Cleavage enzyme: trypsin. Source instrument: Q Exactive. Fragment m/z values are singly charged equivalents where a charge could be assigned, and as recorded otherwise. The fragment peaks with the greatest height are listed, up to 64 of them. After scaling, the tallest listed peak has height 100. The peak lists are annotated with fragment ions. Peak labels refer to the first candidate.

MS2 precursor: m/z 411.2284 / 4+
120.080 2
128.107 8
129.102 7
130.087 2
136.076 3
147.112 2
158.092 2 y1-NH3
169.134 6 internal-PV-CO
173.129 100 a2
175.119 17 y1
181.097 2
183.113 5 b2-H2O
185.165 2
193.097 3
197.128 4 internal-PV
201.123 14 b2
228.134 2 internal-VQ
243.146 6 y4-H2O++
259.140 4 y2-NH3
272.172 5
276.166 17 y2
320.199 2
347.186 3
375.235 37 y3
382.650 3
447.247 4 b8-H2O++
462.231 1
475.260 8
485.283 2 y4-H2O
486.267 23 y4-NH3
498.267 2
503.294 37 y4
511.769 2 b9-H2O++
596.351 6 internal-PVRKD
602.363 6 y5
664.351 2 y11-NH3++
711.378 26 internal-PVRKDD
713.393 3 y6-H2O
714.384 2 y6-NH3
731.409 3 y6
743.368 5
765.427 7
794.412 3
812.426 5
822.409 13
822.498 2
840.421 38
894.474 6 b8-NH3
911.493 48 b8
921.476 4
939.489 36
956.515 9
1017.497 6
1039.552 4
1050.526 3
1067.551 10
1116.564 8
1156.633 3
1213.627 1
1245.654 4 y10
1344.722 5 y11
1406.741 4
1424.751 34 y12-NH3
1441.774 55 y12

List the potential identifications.
SIPVRKDDEVQVTR
Confidence: 99%

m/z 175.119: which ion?
The ion observed at m/z 175.119 is y1. It represents the last residue (R), charge 1+.

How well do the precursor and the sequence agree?
The deviation from the calculated m/z of 411.2284 is -0.1 ppm.